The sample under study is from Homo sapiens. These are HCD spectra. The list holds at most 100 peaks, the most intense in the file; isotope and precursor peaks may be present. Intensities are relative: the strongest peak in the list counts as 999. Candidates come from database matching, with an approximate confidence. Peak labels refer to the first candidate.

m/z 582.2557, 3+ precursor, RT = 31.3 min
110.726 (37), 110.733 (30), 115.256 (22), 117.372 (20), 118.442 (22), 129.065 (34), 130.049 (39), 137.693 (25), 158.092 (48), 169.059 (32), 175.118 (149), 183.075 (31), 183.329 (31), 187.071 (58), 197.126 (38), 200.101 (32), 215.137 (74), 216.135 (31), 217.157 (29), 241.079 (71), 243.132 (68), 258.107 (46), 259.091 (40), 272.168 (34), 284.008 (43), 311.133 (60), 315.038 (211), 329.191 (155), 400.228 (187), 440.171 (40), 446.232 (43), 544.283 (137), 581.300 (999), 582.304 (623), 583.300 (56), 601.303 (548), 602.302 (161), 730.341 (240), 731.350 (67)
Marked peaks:
175.118,y1
272.168,y2
329.191,y3
400.228,y4
544.283,y6
601.303,y7
730.341,y8
158.092,y1-NH3
183.075,b2-H2O
311.133,b3-H2O
440.171,b4-H2O
129.065,int(AG)
169.059,int(EG-H2O)
187.071,int(EG)
200.101,int(AQ)
215.137,int(EL-CO)
241.079,int(EE-H2O)
243.132,int(EL)
258.107,int(QE)
259.091,int(EE)
602.302,y7 isotope
731.350,y8 isotope
Ranking:
* EAQEEEGELEGGSAGPR: probable
Calculated monoisotopic mass: 1743.7548 Da
Precursor mass error: -5.4 ppm
Bond coverage: 7 of 16
Organism: Homo sapiens
Precursor neutral mass: 1743.745 Da
Order taken from the database: E1-L9, G12-S13